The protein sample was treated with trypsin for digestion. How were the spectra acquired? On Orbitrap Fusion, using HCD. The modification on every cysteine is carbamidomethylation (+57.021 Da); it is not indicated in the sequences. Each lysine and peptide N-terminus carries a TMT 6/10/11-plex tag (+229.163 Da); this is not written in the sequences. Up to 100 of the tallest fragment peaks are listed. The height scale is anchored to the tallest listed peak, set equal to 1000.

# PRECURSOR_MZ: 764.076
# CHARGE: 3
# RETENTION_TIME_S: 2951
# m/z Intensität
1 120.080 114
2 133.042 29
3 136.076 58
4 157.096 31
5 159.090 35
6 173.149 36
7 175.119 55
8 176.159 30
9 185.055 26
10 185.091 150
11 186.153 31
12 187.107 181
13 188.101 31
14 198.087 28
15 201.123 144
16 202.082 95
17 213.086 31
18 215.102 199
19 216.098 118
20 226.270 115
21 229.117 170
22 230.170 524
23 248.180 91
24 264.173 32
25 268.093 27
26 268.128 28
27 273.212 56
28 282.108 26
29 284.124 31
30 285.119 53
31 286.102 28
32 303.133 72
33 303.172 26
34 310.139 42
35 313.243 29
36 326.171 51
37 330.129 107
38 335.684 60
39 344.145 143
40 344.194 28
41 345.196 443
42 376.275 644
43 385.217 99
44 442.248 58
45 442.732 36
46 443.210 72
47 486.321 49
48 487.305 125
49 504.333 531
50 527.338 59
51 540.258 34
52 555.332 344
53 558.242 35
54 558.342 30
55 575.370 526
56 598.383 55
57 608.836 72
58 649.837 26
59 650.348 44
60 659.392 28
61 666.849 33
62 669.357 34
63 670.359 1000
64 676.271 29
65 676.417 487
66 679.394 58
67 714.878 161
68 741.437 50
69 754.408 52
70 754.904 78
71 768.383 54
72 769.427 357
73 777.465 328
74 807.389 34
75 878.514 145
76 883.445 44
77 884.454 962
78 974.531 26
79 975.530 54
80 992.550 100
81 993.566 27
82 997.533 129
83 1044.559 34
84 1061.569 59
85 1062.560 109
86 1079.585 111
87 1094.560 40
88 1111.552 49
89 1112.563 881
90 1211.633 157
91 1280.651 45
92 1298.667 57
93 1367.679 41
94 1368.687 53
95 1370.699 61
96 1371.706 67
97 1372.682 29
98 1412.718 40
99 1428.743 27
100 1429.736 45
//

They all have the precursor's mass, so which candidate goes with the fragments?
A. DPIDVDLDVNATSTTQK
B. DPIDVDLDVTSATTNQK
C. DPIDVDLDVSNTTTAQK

Answer: C (DPIDVDLDVSNTTTAQK). Per candidate, the matched b and y ions number 12 for A, 12 for B and 19 for C.

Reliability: confident
Peak identities:
b4 670.359
b6 884.454
b8 1112.563
y1 376.275
y2 504.333
y3 575.370
tag ion 230.170
y4 676.417
b1 345.196
b5 769.427
b3 555.332
y5 777.465
DV internal 215.102
VS internal 187.107
ID internal 229.117
b9 1211.633
y6 878.514
ID-CO internal 201.123
DLD internal 344.145
b7 997.533
y2-NH3 487.305
NT internal 216.098
y8 1079.585
y8-NH3 1062.560
DVD internal 330.129
y7 992.550
SN internal 202.082
IDVD internal 443.210
a3 527.338
y8-H2O 1061.569
b2 442.248
b10 1298.667
y7-NH3 975.530
PID internal 326.171
a5 741.437
y2-H2O 486.321
b10-H2O 1280.651
b11 1412.718
b8-H2O 1094.560
NT-CO internal 188.101
y3-NH3 558.342
y4-NH3 659.392
NT-H2O internal 198.087